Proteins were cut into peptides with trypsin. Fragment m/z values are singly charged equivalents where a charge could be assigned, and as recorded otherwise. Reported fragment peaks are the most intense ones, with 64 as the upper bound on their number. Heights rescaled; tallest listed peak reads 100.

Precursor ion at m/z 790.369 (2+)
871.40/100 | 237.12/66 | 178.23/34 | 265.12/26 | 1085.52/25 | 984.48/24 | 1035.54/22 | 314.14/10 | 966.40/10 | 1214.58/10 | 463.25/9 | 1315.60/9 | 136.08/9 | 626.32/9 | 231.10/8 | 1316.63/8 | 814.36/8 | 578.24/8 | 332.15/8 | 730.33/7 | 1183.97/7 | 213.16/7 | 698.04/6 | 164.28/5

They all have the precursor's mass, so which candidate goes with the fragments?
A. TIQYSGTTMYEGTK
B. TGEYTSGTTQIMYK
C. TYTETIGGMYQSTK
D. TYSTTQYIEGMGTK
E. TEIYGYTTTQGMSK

Answer: C
Matched b and y ions stand at 0 for A, 0 for B, 9 for C, 2 for D and 1 for E.

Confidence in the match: confident, 99%
Labelled peaks: 136.08 immonium Y, 231.10 internal-TE, 237.12 a2+, 265.12 b2+, 314.14 internal-TET-H2O, 332.15 internal-TET, 463.25 y4+, 578.24 b5-H2O+, 626.32 y5+, 814.36 y7+, 871.40 y8+, 984.48 y9+, 1085.52 y10+, 1214.58 y11+, 1315.60 y12+